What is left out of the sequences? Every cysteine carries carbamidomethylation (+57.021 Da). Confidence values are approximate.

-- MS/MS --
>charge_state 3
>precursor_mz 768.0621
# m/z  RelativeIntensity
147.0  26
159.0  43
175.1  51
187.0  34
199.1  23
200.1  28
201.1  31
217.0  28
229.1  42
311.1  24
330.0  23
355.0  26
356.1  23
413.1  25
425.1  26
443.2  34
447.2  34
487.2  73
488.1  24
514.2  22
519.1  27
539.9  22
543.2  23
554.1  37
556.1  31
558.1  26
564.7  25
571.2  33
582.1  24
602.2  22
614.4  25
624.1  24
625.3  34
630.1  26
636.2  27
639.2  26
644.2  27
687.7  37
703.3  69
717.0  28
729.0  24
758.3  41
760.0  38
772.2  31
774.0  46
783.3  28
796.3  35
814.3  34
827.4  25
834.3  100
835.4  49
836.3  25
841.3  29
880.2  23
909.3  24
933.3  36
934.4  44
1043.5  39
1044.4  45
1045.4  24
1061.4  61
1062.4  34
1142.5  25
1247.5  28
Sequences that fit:
- QAEELAATLQSVQVMTDAIQR | 0.99
Mods: none
Calculated monoisotopic mass: 2301.1635 Da
Explained intensity: 41%
Neutral mass: 2301.164 Da
Order not shown by the fragments: Q1-A2, E3-L5, A6-T8, L9-Q10, A18-Q20
Assignments:
175.1	y1
200.1	b2
311.1	b3-18
487.2	y4
488.1	y4 M+1
519.1	b10-18^2
543.2	a5
554.1	b5-17
571.2	b5
602.2	y5
624.1	y11^2 or b6-18
703.3	y6
796.3	b8-18
814.3	b8
834.3	y7
835.4	y7 M+1
909.3	b9-18
933.3	y8
1061.4	y9
1062.4	y9 M+1
1142.5	b11
1247.5	y11

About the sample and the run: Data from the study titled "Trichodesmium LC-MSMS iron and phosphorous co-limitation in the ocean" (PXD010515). The sample was obtained from Trichodesmium erythraeum IMS101. The sample: strain: IMS101. Proteins were subjected to digestion with trypsin. MS used: Orbitrap Fusion. Fragment tolerance: 0.5 m/z.